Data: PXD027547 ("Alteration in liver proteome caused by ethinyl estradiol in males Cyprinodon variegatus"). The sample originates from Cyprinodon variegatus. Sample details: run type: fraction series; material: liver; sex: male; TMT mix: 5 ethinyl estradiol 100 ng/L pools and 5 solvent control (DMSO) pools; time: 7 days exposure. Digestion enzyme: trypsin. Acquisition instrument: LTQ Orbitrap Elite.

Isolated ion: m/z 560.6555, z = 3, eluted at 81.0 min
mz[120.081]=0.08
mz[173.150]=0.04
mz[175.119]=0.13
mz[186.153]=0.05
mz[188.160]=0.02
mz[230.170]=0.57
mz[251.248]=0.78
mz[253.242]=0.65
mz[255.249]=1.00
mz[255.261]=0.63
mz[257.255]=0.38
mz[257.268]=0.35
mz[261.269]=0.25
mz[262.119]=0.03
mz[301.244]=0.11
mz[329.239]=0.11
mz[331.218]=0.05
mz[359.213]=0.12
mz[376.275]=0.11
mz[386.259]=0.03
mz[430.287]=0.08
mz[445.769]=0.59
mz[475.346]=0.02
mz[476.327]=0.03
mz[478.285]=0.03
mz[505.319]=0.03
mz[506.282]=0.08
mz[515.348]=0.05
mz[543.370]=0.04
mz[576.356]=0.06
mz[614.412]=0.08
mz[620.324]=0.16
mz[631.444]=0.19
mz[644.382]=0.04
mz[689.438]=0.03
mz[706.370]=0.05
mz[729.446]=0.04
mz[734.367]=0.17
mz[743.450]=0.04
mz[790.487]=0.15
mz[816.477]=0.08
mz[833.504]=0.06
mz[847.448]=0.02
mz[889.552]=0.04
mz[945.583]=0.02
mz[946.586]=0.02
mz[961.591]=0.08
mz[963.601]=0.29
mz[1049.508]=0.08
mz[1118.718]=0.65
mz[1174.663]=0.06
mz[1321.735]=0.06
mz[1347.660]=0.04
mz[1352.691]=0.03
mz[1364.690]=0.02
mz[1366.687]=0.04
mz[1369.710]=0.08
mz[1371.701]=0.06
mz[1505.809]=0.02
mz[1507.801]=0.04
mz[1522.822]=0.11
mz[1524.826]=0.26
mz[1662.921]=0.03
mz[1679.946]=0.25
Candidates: {"(tmt)-EFNNISDVK(tmt)R": "very high"}
PTMs: a TMT 6/10/11-plex tag on the N-terminus and a TMT 6/10/11-plex tag on K9
Formula: C68[13C]8H124N18[15N]2O22
Share of listed intensity explained: 25%
Backbone bonds with an ion: 7 of 9
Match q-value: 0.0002
Source protein: inorganic diphosphatase (A0A3Q2E7E2)
Protein positions: 202-211
Protein's organism: Cyprinodon variegatus
Precursor neutral mass: 1678.945 Da
Order not fixed by the main ion series: S6-D7, V8-K9
Fragment assignments: 175.12 [y1 +R], 631.44 [y3 +VK(tmt)], 833.50 [y5 +SD], 946.59 [y6 +I], 1174.66 [y8 +NN], 1321.74 [y9 +F], 359.21 [b1 +(tmt)-E], 506.28 [b2 +F], 620.32 [b3 +N], 734.37 [b4 +N], 847.45 [b5 +I], 1049.51 [b7 +SD], 515.35 [y2-NH3], 614.41 [y3-NH3], 729.45 [y4-NH3], 816.48 [y5-NH3], 331.22 [a1], 478.29 [a2], 706.37 [a4], 1679.95 [parent], 120.08 [imm. F], 230.17 [tag ion]